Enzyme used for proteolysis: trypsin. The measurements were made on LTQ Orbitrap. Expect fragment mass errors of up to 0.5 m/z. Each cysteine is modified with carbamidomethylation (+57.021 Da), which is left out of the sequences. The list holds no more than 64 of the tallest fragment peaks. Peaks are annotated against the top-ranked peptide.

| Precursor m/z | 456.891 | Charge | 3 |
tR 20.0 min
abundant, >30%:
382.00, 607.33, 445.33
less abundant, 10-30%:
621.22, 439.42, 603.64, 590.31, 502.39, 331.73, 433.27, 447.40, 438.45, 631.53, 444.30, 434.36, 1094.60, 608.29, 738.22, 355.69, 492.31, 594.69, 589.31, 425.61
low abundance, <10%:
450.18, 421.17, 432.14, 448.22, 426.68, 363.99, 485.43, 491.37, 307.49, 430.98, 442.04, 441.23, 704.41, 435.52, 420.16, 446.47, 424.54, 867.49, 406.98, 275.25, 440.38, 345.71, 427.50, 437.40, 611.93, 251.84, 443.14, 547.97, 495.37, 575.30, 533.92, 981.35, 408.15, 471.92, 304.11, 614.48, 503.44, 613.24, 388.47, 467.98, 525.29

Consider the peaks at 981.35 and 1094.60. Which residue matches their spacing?
The spacing of 113.25 matches leucine or isoleucine (L/I), whose residue mass is 113.08.

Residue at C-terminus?
Lysine, written K.

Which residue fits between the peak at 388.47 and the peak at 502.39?
Delta = 113.92; match: asparagine (N) (residue mass 114.04).

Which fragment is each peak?
y2 +KK at 275.25, y3 +I at 388.47, y4 +N at 502.39, y4++ at 251.84, y5 +E at 631.53, y6++ +M at 382.00, y7++ +D at 439.42, y8+++ +D at 331.73, y10++ +GR at 603.64, b4 at 492.31, b5 +D at 607.33, b5++ at 304.11, b6 +M at 738.22, b7 +E at 867.49, b8 +N at 981.35, b8++ at 491.37, b9 +I at 1094.60, b9++ at 547.97, b10++ +K at 611.93, y4-NH3 at 485.43, b5-H2O at 589.31, b5-NH3 at 590.31, y4 isotope at 503.44, b5 isotope at 608.29

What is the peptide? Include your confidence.
YGRDDMENIKK
Reliability: high, 99%
Other candidates: none in contention

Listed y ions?
y2, y3, y4, y5, y6, y7, y8 and y10.

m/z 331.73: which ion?
For m/z 331.73, the assignment is y8+++: the last 8 residues (DDMENIKK), charge 3+.

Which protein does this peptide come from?
ISWI chromatin-remodeling complex ATPase ISW2 (ISW2, Q08773), residues 906 to 916.

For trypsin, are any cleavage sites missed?
2 skipped, after R3 and K10.